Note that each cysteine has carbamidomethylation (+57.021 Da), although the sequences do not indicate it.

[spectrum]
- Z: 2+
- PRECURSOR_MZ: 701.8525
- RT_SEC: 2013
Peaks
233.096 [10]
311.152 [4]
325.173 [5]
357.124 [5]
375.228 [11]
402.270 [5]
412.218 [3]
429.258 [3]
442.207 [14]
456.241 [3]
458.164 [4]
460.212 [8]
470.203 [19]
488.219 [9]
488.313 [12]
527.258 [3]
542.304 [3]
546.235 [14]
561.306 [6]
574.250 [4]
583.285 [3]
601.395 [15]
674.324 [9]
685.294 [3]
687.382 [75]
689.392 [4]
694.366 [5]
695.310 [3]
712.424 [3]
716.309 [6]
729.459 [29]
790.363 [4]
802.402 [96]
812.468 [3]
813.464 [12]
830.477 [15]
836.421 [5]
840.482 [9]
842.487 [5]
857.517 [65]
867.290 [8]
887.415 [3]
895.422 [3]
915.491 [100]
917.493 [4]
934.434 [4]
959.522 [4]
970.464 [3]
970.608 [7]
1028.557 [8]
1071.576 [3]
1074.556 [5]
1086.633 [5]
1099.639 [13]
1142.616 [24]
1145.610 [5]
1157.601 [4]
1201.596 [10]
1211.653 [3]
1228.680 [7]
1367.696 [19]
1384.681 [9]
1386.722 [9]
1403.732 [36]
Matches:
#1 EMGGIIDPGMLAAK [highly likely, 90%]
Mods: none | Share of listed intensity explained: 43% | Cleavages seen: 5 of 13 | From protein: Large ribosomal subunit protein uL2m (PDIGIT_LOCUS864, A0A9W4U3T3) | Position in protein: 238-251 | Protein's organism: Periconia digitata | Observed mass: 1401.690 Da
Peak annotations: 915.491: y9+ | 802.402: y8+ | 687.382: y7+ | 1142.616: y12+ | 470.203: b5-H2O+ | 233.096: a2+ | 488.219: b5+ | 357.124: b4-H2O+ | 402.270: y4+ | 583.285: b6-H2O+

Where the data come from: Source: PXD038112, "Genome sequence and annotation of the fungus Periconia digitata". The analysed material came from Periconia digitata. Sample details: strain: Y3 (CNCM I-4278); material: mycelium. Enzyme used for proteolysis: trypsin. Note that the instrument was timsTOF Pro.